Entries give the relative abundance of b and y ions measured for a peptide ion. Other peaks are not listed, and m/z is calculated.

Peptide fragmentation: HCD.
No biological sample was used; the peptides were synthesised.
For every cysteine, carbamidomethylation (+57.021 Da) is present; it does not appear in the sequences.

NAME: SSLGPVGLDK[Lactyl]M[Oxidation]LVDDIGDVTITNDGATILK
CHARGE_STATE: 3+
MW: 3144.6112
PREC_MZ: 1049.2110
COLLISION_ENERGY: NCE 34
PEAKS
147.113 <24> = y1
187.144 <17> = y3 2+
260.197 <23> = y2
345.177 <9> = b4
373.281 <17> = y3
474.329 <17> = y4
513.777 <7> = b10 2+
523.298 <16> = y10 2+
541.298 <19> = b6
587.295 <17> = b11 2+
602.387 <41> = y6
643.837 <7> = b12 2+
711.404 <9> = b8
717.414 <14> = y7
831.457 <29> = y8
932.505 <91> = y9
1026.547 <18> = b10
1045.589 <54> = y10
1146.636 <100> = y11
1173.582 <20> = b11
1245.705 <11> = y12
1286.666 <11> = b12
1385.734 <16> = b13
1417.753 <42> = y14
1500.761 <11> = b14
1615.788 <13> = b15
1760.891 <8> = y17

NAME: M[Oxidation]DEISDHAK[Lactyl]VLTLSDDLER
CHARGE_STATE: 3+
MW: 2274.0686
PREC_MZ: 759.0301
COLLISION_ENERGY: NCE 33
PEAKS
175.119 <24> = y1
263.070 <40> = b2
304.162 <5> = y2
392.112 <39> = b3
417.246 <26> = y3
422.661 <3> = b7 2+
505.196 <5> = b4
532.273 <28> = y4
558.237 <36> = b9 2+
607.772 <8> = b10 2+
647.299 <22> = y5
714.837 <3> = b12 2+
734.332 <95> = y6
784.918 <8> = y13 2+
844.314 <4> = b7
847.416 <76> = y7
885.947 <7> = y15 2+
915.351 <12> = b8
942.489 <13> = y16 2+
948.463 <100> = y8
1007.010 <6> = y17 2+
1061.547 <74> = y9
1064.524 <7> = y18 2+
1115.467 <28> = b9
1160.616 <41> = y10
1214.536 <19> = b10
1327.620 <4> = b11
1360.732 <16> = y11
1431.769 <11> = y12

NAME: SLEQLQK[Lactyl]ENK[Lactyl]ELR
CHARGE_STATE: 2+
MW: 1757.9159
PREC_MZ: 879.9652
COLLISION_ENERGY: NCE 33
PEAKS
175.119 <23> = y1
201.123 <37> = b2
288.203 <22> = y2
330.166 <23> = b3
417.246 <19> = y3
458.225 <21> = b4
530.785 <2> = y7 2+
571.309 <14> = b5
594.815 <2> = y8 2+
617.362 <15> = y4
651.357 <1> = y9 2+
699.367 <5> = b6
715.386 <2> = y10 2+
731.405 <41> = y5
860.447 <70> = y6
899.483 <2> = b7
1028.526 <1> = b8
1060.563 <100> = y7
1188.622 <100> = y8
1301.706 <70> = y9
1342.685 <1> = b10
1429.765 <22> = y10
1558.807 <10> = y11

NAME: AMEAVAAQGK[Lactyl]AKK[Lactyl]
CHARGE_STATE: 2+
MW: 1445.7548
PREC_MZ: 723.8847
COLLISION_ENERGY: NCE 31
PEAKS
203.085 <64> = b2
219.134 <23> = y1
332.127 <58> = b3
347.229 <38> = y2
402.235 <2> = y6 2+
403.165 <52> = b4
418.266 <31> = y3
437.753 <1> = y7 2+
473.272 <1> = y8 2+
502.233 <16> = b5
515.255 <3> = b10 2+
522.806 <3> = y9 2+
573.270 <8> = b6
618.382 <9> = y4
622.846 <1> = y11 2+
644.307 <6> = b7
675.404 <48> = y5
688.366 <4> = y12 2+
772.366 <3> = b8
803.462 <20> = y6
829.387 <1> = b9
874.499 <63> = y7
945.536 <100> = y8
1029.503 <1> = b10
1044.605 <30> = y9
1100.541 <1> = b11
1115.642 <20> = y10
1228.635 <1> = b12
1244.684 <15> = y11

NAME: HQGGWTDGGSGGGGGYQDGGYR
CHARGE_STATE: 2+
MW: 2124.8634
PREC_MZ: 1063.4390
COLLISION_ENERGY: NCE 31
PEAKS
175.119 <67> = y1
266.125 <100> = b2
323.146 <7> = b3
338.182 <1> = y2
395.204 <2> = y3
452.225 <50> = y4
549.223 <2> = b12 2+
566.247 <15> = b5
567.252 <20> = y5
644.271 <1> = y14 2+
667.295 <5> = b6
695.311 <21> = y6
716.287 <1> = b16 2+
780.819 <4> = y17 2+
782.322 <40> = b7
839.343 <8> = b8
873.859 <7> = y18 2+
896.365 <2> = b9
972.417 <4> = y9
983.397 <2> = b10
994.910 <26> = y21 2+
1029.438 <22> = y10
1086.460 <3> = y11
1230.513 <5> = y13
1344.556 <41> = y15
1459.583 <9> = y16
1560.631 <4> = y17
1674.653 <7> = b18
1746.710 <8> = y18
1803.732 <1> = y19
1860.753 <28> = y20
1988.812 <2> = y21

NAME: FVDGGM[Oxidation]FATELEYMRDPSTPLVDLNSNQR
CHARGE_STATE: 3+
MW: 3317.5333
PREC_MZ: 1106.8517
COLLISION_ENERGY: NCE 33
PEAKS
175.119 <49> = y1
247.144 <19> = b2
362.171 <15> = b3
618.295 <13> = y5
731.379 <78> = y6
846.406 <28> = y7
856.440 <17> = y15 2+
945.475 <27> = y8
1003.492 <42> = y17 2+
1068.013 <34> = y18 2+
1124.555 <32> = y19 2+
1155.612 <64> = y10
1189.076 <49> = y20 2+
1239.600 <100> = y21 2+
1275.119 <81> = y22 2+
1348.653 <50> = y23 2+
1440.744 <93> = y13
1536.705 <15> = y27 2+

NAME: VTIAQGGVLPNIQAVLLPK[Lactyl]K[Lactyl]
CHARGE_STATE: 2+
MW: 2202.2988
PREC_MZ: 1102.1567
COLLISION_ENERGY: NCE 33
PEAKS
201.123 <15> = b2
314.207 <8> = b3
385.245 <13> = b4
419.250 <14> = y2
513.303 <5> = b5
516.303 <100> = y3
570.325 <2> = b6
627.346 <7> = b7
629.387 <14> = y4
726.414 <7> = b8
742.471 <9> = y5
839.499 <3> = b9
841.539 <5> = y6
912.576 <6> = y7
1040.635 <2> = y8
1364.815 <23> = y11
1477.899 <5> = y12
1691.010 <2> = y15

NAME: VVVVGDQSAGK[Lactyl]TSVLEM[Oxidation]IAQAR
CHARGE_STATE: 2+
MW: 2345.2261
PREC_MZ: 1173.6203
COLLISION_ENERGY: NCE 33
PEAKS
175.119 <80> = y1
199.144 <100> = b2
246.156 <17> = y2
298.213 <75> = b3
374.215 <20> = y3
445.252 <38> = y4
558.336 <14> = y5
705.371 <13> = y6
834.414 <16> = y7
947.498 <26> = y8
1133.598 <18> = y10
1213.642 <13> = b12
1234.646 <29> = y11
1491.784 <23> = y13
1562.821 <14> = y14

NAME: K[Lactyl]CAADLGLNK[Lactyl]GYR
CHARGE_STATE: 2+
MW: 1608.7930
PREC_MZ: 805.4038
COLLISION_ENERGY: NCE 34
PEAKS
175.119 <39> = y1
338.182 <4> = y2
394.684 <1> = b7 2+
395.204 <14> = y3
595.320 <9> = y4
709.363 <18> = y5
788.361 <2> = b7
822.447 <11> = y6
879.468 <75> = y7
992.552 <60> = y8
1107.579 <55> = y9
1178.616 <56> = y10
1249.654 <100> = y11
1272.625 <2> = b11

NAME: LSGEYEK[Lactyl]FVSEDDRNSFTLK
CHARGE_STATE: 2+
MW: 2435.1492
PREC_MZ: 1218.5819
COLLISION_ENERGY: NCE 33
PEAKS
147.113 <28> = y1
201.123 <16> = b2
258.145 <8> = b3
260.197 <20> = y2
361.245 <21> = y3
387.187 <26> = b4
508.313 <8> = y4
550.251 <8> = b5
595.345 <5> = y5
679.293 <16> = b6
709.388 <6> = y6
865.489 <40> = y7
879.409 <14> = b7
943.960 <5> = y15 2+
980.516 <57> = y8
1025.492 <3> = y16 2+
1026.478 <7> = b8
1095.543 <22> = y9
1162.040 <4> = y19 2+
1224.585 <16> = y10
1311.618 <100> = y11
1410.686 <60> = y12
1557.754 <71> = y13
1757.870 <26> = y14
1841.819 <4> = b15
1886.913 <14> = y15

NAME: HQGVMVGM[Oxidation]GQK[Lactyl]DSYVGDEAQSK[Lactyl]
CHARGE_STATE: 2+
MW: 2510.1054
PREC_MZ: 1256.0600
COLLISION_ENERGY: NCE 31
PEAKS
110.071 <58> = immonium H
266.125 <75> = b2
306.166 <38> = y2
323.146 <38> = b3
422.215 <37> = b4
434.225 <20> = y3
553.255 <32> = b5
652.324 <100> = b6
806.353 <16> = y7
856.380 <41> = b8
1041.460 <7> = b10
1123.501 <10> = y20 2+
1356.604 <12> = b12
1443.635 <7> = b13
1598.718 <59> = y13

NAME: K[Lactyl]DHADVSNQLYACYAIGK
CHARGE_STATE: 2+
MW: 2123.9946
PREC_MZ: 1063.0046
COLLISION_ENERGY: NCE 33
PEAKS
147.113 <30> = y1
204.134 <100> = y2
316.150 <14> = b2
317.218 <66> = y3
388.255 <63> = y4
453.209 <69> = b3
524.246 <29> = b4
534.241 <19> = b9 2+
551.319 <22> = y5
590.783 <24> = b10 2+
639.273 <81> = b5
707.833 <11> = b12 2+
738.342 <60> = b6
825.374 <20> = b7
939.417 <13> = b8
1067.475 <50> = b9
1180.559 <47> = b10
1343.623 <23> = b11
1414.660 <16> = b12

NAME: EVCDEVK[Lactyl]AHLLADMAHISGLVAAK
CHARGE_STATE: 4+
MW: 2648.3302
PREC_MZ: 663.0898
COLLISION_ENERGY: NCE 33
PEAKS
147.113 <95> = y1
218.150 <48> = y2
229.118 <48> = b2
289.187 <48> = y3
388.255 <98> = y4
448.272 <68> = y9 2+
483.790 <10> = y10 2+
549.310 <35> = y11 2+
549.640 <16> = y16 3+
558.361 <18> = y6
573.319 <17> = y17 3+
606.824 <12> = y12 2+
640.024 <51> = y18 3+
642.342 <14> = y13 2+
645.393 <100> = y7
673.047 <45> = y19 3+
698.884 <34> = y14 2+
716.061 <43> = y20 3+
754.403 <40> = y21 3+
755.427 <44> = y15 2+
758.477 <78> = y8
823.956 <47> = y16 2+
859.475 <49> = y17 2+
895.536 <47> = y9
959.533 <35> = y18 2+
966.573 <12> = y10
1046.495 <17> = b18 2+
1073.588 <17> = y20 2+
1212.641 <12> = y12
1283.678 <15> = y13
1396.762 <24> = y14

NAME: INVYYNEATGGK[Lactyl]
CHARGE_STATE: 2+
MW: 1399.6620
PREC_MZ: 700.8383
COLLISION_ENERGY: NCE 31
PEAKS
228.134 <100> = b2
327.203 <22> = b3
456.209 <2> = y8 2+
490.266 <3> = b4
537.741 <1> = y9 2+
587.275 <1> = y10 2+
634.304 <6> = y6
644.296 <1> = y11 2+
653.329 <1> = b5
748.347 <24> = y7
911.411 <39> = y8
1074.474 <43> = y9
1173.542 <20> = y10
1182.543 <1> = b11
1287.585 <6> = y11